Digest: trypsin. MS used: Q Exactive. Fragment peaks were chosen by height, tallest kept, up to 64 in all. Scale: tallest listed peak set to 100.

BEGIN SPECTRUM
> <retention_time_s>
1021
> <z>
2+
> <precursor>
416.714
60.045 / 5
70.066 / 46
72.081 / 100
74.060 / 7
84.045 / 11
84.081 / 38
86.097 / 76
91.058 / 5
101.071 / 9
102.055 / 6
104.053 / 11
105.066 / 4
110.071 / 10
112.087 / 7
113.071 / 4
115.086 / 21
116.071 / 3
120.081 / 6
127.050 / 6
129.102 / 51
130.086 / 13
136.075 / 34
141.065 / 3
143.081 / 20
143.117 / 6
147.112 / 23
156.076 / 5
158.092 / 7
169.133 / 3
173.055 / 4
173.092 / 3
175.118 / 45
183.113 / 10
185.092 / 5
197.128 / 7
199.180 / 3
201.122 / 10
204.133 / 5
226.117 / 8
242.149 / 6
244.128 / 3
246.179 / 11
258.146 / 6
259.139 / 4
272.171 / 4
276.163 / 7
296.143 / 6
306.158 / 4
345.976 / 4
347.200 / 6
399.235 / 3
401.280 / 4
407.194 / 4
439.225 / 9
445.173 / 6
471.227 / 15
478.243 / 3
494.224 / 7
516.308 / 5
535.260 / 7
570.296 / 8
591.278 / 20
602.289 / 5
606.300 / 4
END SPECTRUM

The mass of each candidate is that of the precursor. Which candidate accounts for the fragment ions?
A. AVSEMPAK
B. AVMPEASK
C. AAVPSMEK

Chosen: C (AAVPSMEK). b and y ions matched to peaks: 2 for A, 1 for B and 7 for C.

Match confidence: 98%
Interpreted peaks: 60.045: Imm-S, 70.066: Imm-P, 72.081: Imm-V, 84.045: Imm-E-H2O, 84.081: Imm-K-NH3, 102.055: Imm-E, 104.053: Imm-M, 115.086: a2, 129.102: y1-H2O, 130.086: y1-NH3, 143.081: b2, 147.112: y1, 242.149: b3, 258.146: y2-H2O, 296.143: y5++, 407.194: y3, 445.173: int(PSME), 494.224: y4, 591.278: y5